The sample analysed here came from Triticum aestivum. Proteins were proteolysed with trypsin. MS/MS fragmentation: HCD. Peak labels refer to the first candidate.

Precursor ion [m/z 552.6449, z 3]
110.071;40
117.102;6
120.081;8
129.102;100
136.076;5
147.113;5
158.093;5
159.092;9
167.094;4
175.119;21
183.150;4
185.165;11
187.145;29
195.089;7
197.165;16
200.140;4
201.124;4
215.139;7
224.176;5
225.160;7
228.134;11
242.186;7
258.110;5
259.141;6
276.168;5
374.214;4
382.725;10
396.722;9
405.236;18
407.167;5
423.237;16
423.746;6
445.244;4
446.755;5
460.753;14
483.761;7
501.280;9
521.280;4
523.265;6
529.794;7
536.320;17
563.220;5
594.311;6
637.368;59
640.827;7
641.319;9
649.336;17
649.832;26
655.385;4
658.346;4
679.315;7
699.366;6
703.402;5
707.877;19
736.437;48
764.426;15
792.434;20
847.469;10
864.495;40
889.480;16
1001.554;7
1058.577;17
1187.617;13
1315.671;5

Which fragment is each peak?
175.12: y1, 276.17: y2, 423.24: y3, 536.32: y4, 637.37: y5, 736.44: y6, 864.50: y7, 1001.55: y8, 501.28: y8++, 1058.58: y9, 529.79: y9++, 1187.62: y10, 594.31: y10++, 1315.67: y11, 658.35: y11++, 707.88: y12++, 764.43: y13++, 242.19: b2, 655.39: b6, 792.43: b7, 396.72: b7++, 460.75: b8++, 158.09: y1-NH3, 259.14: y2-NH3, 847.47: y7-NH3, 423.75: y7-H2O++, 521.28: y9-NH3++, 649.34: y11-H2O++, 649.83: y11-NH3++, 699.37: y12-NH3++, 224.18: b2-H2O, 225.16: b2-NH3, 167.09: int(GH-CO), 187.15: int(TL-CO), 195.09: int(GH), 200.14: int(VQ-CO), 201.12: int(VT), 215.14: int(TL), 228.13: int(VQ), 258.11: int(QE), 110.07: immonium H, 120.08: immonium F

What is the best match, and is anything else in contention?
KLVQEGHQVTLFTR [near certain, 99%]

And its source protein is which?
NAD-dependent epimerase/dehydratase domain-containing protein (CFC21_075823, A0A9R1HQS6), residues 71 to 84; number of other genes with the same peptide: 2.

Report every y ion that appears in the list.
y1, y2, y3, y4, y5, y6, y7, y8, y9, y10, y11, y12 and y13.